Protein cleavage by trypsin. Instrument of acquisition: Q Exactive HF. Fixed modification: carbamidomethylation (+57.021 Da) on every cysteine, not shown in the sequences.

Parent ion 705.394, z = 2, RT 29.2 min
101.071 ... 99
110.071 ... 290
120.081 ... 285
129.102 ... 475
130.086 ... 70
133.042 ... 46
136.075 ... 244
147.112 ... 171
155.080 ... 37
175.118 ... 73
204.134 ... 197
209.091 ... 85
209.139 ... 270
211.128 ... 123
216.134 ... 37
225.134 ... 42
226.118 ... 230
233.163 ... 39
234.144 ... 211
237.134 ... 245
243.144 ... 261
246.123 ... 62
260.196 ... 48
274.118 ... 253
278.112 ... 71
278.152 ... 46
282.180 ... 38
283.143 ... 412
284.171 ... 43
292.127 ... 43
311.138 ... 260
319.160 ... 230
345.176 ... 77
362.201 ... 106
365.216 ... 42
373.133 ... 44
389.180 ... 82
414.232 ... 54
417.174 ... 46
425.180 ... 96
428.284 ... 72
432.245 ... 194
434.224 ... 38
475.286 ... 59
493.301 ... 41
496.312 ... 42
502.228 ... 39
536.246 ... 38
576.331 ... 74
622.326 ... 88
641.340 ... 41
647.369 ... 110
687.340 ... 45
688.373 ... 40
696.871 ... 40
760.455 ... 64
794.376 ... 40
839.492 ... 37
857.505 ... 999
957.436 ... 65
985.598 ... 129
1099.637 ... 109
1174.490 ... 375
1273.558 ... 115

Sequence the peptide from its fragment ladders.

Charge 2+ and m/z 705.394 put the neutral mass of the precursor at 1408.773 Da.

In the y series, reading runs from the C-terminus and begins at water plus a proton (19.018):
y1 147.112: +128.094 = K
y2 234.144: +87.032 = S
y3 362.201: +128.057 = Q
y4 475.286: +113.085 = L/I
y5 576.331: +101.045 = T
y6 647.369: +71.038 = A
y7 760.455: +113.086 = L/I
y8 857.505: +97.050 = P
y9 985.598: +128.093 = K
y10 1099.637: +114.039 = N
Interval from the last y ion to the full peptide (MH+): 310.14 = a mass that would fit F + Y

The b-ion series, read from the N-terminus, with a start of 1.007 (one proton):
b2 311.138: +310.131 = a mass that would fit F + Y
b3 425.180: +114.042 = N

Result: [gap 310.131]NKPLATLQSK, incomplete where a mass is shown. Read L as L or I.

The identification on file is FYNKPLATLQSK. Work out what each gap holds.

310.131 Da is FY, whose residues add up to 310.132.
The peptide's calculated mass is 1408.771 Da.

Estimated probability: 99%
Peaks accounted for: 147.112 = y1, 234.144 = y2, 362.201 = y3, 475.286 = y4, 576.331 = y5, 647.369 = y6, 760.455 = y7, 857.505 = y8, 985.598 = y9, 493.301 = y9++, 1099.637 = y10, 311.138 = b2, 425.180 = b3, 129.102 = y1-H2O, 130.086 = y1-NH3, 216.134 = y2-H2O, 345.176 = y3-NH3, 839.492 = y8-H2O, 536.246 = b4-NH3, 283.143 = a2, 696.871 = precursor-NH3++, 243.144 = internal NK, 278.112 = internal YN, 282.180 = internal PLA, 414.232 = internal ATLQ, 496.312 = internal PLATL, 101.071 = imm(Q), 120.081 = imm(F), 136.075 = imm(Y)